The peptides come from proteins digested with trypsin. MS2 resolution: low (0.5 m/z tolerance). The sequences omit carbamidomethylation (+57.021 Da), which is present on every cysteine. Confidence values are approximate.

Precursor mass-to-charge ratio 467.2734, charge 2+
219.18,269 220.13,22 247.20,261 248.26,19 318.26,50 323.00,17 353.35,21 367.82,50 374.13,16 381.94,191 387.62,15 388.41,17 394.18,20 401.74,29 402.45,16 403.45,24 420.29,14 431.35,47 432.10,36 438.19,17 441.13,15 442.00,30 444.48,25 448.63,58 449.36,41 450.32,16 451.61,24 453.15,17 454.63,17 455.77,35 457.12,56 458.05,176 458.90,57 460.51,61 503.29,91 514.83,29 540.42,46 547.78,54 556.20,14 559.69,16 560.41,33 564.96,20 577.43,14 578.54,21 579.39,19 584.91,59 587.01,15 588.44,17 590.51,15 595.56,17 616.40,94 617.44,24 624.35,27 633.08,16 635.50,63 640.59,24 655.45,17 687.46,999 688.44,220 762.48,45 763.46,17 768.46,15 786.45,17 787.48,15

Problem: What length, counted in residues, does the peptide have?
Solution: It has 8 residues.

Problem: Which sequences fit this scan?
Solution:
- FVAIENIK, probability 99%

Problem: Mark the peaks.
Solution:
  219.18 a2
  247.20 b2
  318.26 b3
  431.35 b4
  458.05 precursor-H2O^2
  503.29 y4
  560.41 b5
  616.40 y5
  617.44 y5 M+1
  687.46 y6
  688.44 y6 M+1

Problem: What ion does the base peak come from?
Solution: The peak at m/z 687.46 is the ion y6, which here means the last 6 residues (AIENIK), charge 1+.

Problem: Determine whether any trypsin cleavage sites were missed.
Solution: No missed cleavages.

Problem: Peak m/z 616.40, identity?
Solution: Assignment for m/z 616.40: y5, i.e. the last 5 residues (IENIK), charge 1+.